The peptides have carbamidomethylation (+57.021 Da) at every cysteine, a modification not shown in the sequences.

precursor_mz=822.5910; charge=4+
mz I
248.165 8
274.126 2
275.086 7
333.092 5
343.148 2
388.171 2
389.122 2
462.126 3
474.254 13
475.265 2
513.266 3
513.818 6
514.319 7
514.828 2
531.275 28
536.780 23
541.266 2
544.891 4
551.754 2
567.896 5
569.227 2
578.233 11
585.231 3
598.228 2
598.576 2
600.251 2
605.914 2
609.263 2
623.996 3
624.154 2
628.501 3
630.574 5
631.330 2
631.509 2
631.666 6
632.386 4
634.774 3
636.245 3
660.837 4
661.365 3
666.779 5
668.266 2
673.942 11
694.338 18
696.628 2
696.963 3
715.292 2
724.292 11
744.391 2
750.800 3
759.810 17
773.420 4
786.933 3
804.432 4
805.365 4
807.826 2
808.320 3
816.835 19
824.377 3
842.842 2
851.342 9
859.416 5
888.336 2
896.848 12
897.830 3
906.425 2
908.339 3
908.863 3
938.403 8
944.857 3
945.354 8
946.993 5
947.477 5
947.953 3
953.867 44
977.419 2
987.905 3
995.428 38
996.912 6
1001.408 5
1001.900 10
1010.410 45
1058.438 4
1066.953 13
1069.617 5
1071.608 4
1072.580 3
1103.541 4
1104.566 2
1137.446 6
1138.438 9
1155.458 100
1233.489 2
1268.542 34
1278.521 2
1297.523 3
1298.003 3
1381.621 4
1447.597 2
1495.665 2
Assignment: KKDKEDDGGEDDDANCNLICGDEYGPETK
Estimated probability: 0.99
Modifications: only the fixed ones | Formula: C131H203N37O58S2 | Calculated mass: 3286.3514 Da | Share of listed intensity explained: 73% | Cleavages seen: 17 of 28 | Source protein: ATP-dependent RNA helicase A (Dhx9, O70133) | Residues whose order the peaks leave open: K1-D6, G8-E10, D22-E23, P26-K29
Fragment assignments: NCN internal (389.122), CGDE internal (462.126), y(4) (474.254), y(4) M+1 (475.265), y(5)-H2O (513.266), y(5) (531.275), b(15)+++ (544.891), b(10)++ (551.754), y(10)-H2O++ (569.227), y(10)++ (578.233), b(16)+++ (598.228), b(11)++ (609.263), y(11)++ (634.774), b(17)+++ (636.245), b(12)++ (666.779), b(18)+++ (673.942), y(6) (694.338), b(13)-H2O++ (715.292), b(13)++ (724.292), b(6) (744.391), b(14)-H2O++ (750.800), b(14)++ (759.810), y(7)-H2O (805.365), b(15)-H2O++ (807.826), b(15)-NH3++ (808.320), b(15)++ (816.835), b(7) (859.416), b(16)-NH3++ (888.336), b(16)++ (896.848), y(8) (938.403), b(17)-H2O++ (944.857), b(17)-NH3++ (945.354), b(17)++ (953.867), y(9)-H2O (977.419), y(9) (995.428), b(18)-H2O++ (1001.408), b(18)-NH3++ (1001.900), b(18)++ (1010.410), b(19)-NH3++ (1058.438), b(19)++ (1066.953), y(10)-H2O (1137.446), y(10)-NH3 (1138.438), y(10) (1155.458), y(11) (1268.542), b(23)++ (1297.523), b(23)++ M+1 (1298.003), y(12) (1381.621), y(13) (1495.665)

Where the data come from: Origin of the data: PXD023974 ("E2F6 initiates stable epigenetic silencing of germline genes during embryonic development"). The sample was obtained from Mus musculus. Recorded for this sample: strain: E14TG2a embryonic stem cells; material: nuclear extract; genotype: 3xHA-E2F6 expressing; treatment: anti-HA immunoprecipitation. Spectra from Q Exactive Plus.